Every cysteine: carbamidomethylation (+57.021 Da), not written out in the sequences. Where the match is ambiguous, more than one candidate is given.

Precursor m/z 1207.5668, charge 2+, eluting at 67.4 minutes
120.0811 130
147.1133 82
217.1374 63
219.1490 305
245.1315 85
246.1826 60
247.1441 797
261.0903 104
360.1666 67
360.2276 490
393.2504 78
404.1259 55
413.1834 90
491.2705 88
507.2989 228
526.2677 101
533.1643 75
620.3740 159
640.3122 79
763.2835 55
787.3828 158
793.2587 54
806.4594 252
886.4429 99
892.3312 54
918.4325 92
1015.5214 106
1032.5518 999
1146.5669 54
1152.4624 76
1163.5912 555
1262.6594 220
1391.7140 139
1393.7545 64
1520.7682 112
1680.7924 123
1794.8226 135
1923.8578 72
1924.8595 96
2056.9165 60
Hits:
* VFIMENCEEVMPEWLNFVK: very strong, 99%
Chemical formula: C110H164N24O31S3
Mass error: +1.4 ppm
Bond coverage: 16 of 18
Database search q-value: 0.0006
Precursor neutral mass: 2413.119 Da
Identified fragments: y1 147.1133; y2 246.1826; y3 393.2504; y4 507.2989; y5 620.3740; y6 806.4594; y8 1032.5518; y9 1163.5912; y10 1262.6594; y11 1391.7140; y12 1520.7682; y13 1680.7924; y14 1794.8226; y15 1923.8578; b2 247.1441; b3 360.2276; b4 491.2705; b9 1152.4624; y8-NH3 1015.5214; y9-NH3 1146.5669; a2 219.1490; int(IM-CO) 217.1374; int(IM) 245.1315; int(ME) 261.0903; int(ENC) 404.1259; int(PEW) 413.1834; int(PEWL) 526.2677; int(ENCE) 533.1643; int(PEWLN) 640.3122; int(PEWLNF) 787.3828; immonium F 120.0811; y15 M+1 1924.8595

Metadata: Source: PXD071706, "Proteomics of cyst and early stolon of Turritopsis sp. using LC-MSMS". Proteins were subjected to digestion with trypsin. Recorded with HCD fragmentation (instrument: LTQ Orbitrap).